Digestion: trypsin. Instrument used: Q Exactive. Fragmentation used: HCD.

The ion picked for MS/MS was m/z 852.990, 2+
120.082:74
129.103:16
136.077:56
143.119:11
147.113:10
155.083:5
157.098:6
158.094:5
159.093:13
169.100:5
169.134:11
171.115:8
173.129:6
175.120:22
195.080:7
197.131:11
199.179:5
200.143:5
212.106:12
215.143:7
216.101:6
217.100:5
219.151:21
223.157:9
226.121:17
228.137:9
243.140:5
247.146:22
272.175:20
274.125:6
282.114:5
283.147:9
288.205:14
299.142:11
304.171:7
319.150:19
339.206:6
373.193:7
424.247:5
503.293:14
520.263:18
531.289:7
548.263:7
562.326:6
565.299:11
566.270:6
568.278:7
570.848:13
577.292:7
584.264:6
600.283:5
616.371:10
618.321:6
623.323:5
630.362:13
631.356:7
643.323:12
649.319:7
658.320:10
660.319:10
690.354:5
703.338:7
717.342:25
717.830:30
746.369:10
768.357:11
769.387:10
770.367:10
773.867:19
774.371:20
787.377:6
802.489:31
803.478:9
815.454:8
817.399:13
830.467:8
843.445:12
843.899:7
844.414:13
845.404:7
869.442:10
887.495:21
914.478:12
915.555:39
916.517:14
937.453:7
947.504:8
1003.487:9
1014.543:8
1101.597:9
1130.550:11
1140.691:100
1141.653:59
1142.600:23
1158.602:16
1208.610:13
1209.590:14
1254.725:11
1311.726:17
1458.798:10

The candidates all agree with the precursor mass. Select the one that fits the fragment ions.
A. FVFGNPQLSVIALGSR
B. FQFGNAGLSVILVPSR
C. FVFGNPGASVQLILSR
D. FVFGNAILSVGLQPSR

A
Match counts for b and y ions: 11 for A, 1 for B, 8 for C and 7 for D.

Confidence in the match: confident
Interpreted peaks:
175.120,y1
503.293,y5
616.371,y6
802.489,y8
915.555,y9
1140.691,y11
570.848,y11++
1254.725,y12
1311.726,y13
1458.798,y14
247.146,b2
158.094,y1-NH3
562.326,y11-NH3++
548.263,b5-NH3
219.151,a2
339.206,int PQL
120.082,immonium F